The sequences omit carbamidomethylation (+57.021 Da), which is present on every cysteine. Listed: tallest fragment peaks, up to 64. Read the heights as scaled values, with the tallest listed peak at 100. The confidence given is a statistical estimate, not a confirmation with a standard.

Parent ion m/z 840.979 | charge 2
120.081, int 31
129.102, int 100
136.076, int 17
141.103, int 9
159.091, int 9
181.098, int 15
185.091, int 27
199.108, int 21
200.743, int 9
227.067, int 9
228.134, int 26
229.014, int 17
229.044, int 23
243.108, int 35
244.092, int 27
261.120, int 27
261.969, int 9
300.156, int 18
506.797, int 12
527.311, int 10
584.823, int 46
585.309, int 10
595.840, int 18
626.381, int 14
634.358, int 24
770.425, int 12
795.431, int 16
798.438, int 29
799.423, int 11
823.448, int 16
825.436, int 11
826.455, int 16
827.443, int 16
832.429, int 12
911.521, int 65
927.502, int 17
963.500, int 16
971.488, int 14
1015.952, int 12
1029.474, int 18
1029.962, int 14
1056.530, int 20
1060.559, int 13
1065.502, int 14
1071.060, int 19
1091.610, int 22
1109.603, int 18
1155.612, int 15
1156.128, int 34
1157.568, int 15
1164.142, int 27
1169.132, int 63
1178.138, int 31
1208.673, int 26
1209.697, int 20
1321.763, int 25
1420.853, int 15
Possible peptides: {"KVVAEVGDIPTVLVQN": "very strong, 99%"}
Molecular formula: C75H129N19O24 | Calculated monoisotopic mass: 1679.9458 Da | Cleavages seen: 8 of 15 | Taxon: Homo sapiens | Observed mass: 1679.943 Da
Marked peaks:
m/z 261.12: y2
m/z 770.43: y7
m/z 527.31: b5
m/z 626.38: b6
m/z 798.44: b8
m/z 911.52: b9
m/z 1109.60: b11
m/z 1208.67: b12
m/z 1321.76: b13
m/z 1420.85: b14
m/z 243.11: y2-H2O
m/z 244.09: y2-NH3
m/z 1091.61: b11-H2O
m/z 595.84: b12-H2O²⁺

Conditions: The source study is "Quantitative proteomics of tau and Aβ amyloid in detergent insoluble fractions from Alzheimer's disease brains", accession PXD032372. Species of origin: Homo sapiens. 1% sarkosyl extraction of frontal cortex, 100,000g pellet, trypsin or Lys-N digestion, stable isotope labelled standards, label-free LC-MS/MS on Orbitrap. Digestion: Lys-N. Data were collected with HCD fragmentation on Orbitrap Eclipse.